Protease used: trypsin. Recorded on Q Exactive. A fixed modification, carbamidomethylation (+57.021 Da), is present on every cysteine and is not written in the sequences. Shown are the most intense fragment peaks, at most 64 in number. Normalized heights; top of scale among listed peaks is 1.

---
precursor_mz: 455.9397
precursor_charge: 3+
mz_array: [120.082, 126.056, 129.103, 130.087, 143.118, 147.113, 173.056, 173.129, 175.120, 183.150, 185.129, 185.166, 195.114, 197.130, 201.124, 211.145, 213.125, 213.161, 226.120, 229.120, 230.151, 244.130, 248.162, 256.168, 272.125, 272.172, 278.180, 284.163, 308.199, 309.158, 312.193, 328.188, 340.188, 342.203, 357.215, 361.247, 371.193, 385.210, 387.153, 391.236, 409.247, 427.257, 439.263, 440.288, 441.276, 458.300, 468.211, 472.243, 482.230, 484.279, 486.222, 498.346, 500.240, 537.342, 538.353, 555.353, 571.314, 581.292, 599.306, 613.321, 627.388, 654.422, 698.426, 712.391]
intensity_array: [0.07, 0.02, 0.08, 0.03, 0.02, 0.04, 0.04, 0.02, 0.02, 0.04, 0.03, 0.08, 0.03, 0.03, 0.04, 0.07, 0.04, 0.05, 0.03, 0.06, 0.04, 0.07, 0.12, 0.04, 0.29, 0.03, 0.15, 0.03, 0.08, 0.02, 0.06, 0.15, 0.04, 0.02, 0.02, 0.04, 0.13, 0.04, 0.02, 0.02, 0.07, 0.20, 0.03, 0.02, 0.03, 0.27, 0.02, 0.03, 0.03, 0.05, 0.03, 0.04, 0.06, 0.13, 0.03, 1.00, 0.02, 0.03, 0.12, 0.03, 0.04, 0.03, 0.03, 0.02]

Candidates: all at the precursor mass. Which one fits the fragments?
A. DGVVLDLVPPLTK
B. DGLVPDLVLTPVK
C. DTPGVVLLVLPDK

A
The b and y ions that match come to 13 for A, 3 for B and 1 for C.

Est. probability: 99%
Peaks accounted for: 555.35: y5 | 272.13: b3 | 458.30: y4 | 427.26: internal VVLD | 278.18: y5^2+ | 328.19: internal VLD | 537.34: y5-18 | 371.19: b4 | 599.31: b6 | 248.16: y2 | 308.20: internal PPL | 185.17: internal VL-28 | 129.10: y1-18 | 244.13: a3 | 409.25: internal PPLT | 211.15: internal PL | 229.12: internal LD | 312.19: internal PLT | 484.28: b5 | 213.16: internal VL | 183.15: internal PL-28 | 256.17: internal GVV | 173.06: b2 | 201.12: internal LD-28 | 147.11: y1 | 361.25: y3 | 230.15: y2-18 | 654.42: y6 | 130.09: y1-17 | 581.29: b6-18 | 197.13: internal VP | 195.11: internal PP | 441.28: y4-17 | 342.20: internal LDL | 712.39: b7 | 571.31: a6 | 440.29: y4-18